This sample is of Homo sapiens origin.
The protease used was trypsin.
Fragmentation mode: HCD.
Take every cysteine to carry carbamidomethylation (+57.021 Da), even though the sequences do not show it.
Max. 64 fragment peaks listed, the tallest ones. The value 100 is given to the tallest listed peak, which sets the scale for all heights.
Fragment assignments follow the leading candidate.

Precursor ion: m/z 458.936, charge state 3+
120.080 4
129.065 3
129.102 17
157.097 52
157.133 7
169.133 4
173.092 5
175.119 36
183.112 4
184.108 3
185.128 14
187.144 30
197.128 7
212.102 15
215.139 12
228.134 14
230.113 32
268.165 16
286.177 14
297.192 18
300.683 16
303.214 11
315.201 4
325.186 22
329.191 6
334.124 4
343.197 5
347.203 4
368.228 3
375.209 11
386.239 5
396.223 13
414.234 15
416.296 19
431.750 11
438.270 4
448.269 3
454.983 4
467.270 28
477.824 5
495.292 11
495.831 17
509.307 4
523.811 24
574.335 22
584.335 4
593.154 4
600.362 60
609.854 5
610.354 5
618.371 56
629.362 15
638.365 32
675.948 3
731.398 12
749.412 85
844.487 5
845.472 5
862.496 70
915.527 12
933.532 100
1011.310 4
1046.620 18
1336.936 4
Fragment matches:
y7: 933.532
y5: 749.412
y6: 862.496
y4-H2O: 600.362
y4: 618.371
b2: 157.097
y1: 175.119
GAT internal: 230.113
y11^2: 638.365
TL-CO internal: 187.144
y7^2: 467.270
y8^2: 523.811
y9^2: 574.335
y3: 416.296
y8: 1046.620
a2: 129.102
ATL-H2O internal: 268.165
GAT-H2O internal: 212.102
y11-H2O^2: 629.362
LA internal: 185.128
b3: 228.134
ATL internal: 286.177
TL internal: 215.139
y5^2: 375.209
y2: 303.214
b6-H2O: 495.292
y6^2: 431.750
TL-H2O internal: 197.128
LA-CO internal: 157.133
AT internal: 173.092
GATL internal: 343.197
y6-NH3: 845.472
y10^2 iso1: 610.354
y10^2: 609.854
MW(+15.99) internal: 334.124
GA internal: 129.065
Best candidate: VGATLALMW(+15.99)LKR, 0.50; else VGATLALM(+15.99)WLKR, 0.45
Protein's organism: Homo sapiens